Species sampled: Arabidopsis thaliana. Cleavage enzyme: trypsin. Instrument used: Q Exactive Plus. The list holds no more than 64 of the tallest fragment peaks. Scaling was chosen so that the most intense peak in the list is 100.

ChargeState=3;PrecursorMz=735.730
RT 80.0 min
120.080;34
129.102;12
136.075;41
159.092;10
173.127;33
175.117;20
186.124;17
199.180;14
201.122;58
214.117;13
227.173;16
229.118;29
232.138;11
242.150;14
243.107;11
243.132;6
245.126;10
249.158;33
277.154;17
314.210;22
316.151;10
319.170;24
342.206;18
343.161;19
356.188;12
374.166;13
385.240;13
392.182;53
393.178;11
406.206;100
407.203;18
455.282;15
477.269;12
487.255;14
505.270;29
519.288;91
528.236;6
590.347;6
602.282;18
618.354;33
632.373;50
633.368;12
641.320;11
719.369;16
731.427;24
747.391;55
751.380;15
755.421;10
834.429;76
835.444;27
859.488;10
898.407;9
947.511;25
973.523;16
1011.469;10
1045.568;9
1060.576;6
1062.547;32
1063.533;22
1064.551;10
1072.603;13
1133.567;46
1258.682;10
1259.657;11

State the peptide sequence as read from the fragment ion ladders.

The neutral mass of the precursor (m/z 735.730, 3+) is 2204.168 Da.

The y-ion series, read from the C-terminus, with a start of 19.018 (water plus a proton):
y1 175.117: +156.099 = R
y2 232.138: +57.021 = G
y3 319.170: +87.032 = S
y4 406.206: +87.036 = S
y5 519.288: +113.082 = L/I
y6 632.373: +113.085 = L/I
y7 747.391: +115.018 = D
y8 834.429: +87.038 = S
y9 947.511: +113.082 = L/I
y10 1062.547: +115.036 = D
y11 1133.567: +71.020 = A
Going from the last y ion to the whole peptide (MH+): 1071.61 = a gap, left open

b ions, from the N-terminus, starting at a proton (1.007):
b2 277.154: +276.147 = a gap, perhaps L/I + Y
b3 392.182: +115.028 = D
b4 505.270: +113.088 = L/I
b5 618.354: +113.084 = L/I
b6 731.427: +113.073 = L/I
b7 859.488: +128.061 = Q
b8 973.523: +114.035 = N
b9 1072.603: +99.080 = V
b? 1258.682: +186.079 = a gap, perhaps W, or A + D, or E + G

Sequence with mass gaps: <276.147>DLLLQNVADLSDLLSSGR. Any L could be I.

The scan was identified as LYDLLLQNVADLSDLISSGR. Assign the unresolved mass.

LY weighs 276.147, for the gap of 276.147.
Whole peptide: calculated 2204.169 Da, measured 2204.168.

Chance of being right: 99%
Fragment assignments:
406.206	y4
519.288	y5
834.429	y8
201.122	internal LS
747.391	y7
392.182	b3
632.373	y6
1133.567	y11
136.075	Y immonium
249.158	a2
618.354	b5
173.127	internal LS-CO
1062.547	y10
505.270	b4
229.118	internal DL
947.511	y9
319.170	y3
731.427	b6
175.117	y1
277.154	b2
186.124	internal NV-CO
227.173	internal LL
973.523	b8
455.282	internal DLLL
487.255	b4-H2O
199.180	internal LL-CO
242.150	internal LQ
374.166	b3-H2O
1072.603	b9
214.117	internal NV
477.269	a4
232.138	y2
243.107	internal QN
316.151	internal DLS
859.488	b7
1258.682	b11